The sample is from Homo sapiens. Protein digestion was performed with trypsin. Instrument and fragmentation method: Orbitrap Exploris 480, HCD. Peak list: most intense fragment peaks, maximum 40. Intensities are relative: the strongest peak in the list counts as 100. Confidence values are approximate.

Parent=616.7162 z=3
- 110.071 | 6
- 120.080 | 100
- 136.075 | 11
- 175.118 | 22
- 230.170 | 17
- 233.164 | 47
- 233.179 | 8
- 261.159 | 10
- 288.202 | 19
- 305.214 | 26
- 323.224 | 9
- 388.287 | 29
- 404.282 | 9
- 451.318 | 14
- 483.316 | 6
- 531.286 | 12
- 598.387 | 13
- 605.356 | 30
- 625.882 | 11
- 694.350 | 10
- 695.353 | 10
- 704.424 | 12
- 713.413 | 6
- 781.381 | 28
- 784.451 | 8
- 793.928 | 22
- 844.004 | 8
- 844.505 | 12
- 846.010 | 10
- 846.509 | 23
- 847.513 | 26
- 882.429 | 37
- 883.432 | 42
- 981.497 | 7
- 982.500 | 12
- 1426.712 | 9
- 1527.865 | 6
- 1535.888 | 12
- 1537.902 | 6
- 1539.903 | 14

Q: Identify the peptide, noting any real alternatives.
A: [+304.2071]-VK[+304.2071]EVADFK[+304.2071]
Reliability: very high

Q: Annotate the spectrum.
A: 451.32: y_1, 598.39: y_2, 713.41: y_3, 784.45: y_4, 404.28: b_1, 483.32: b_3^2+, 625.88: b_6^2+, 120.08: immonium F, 305.21: tag ion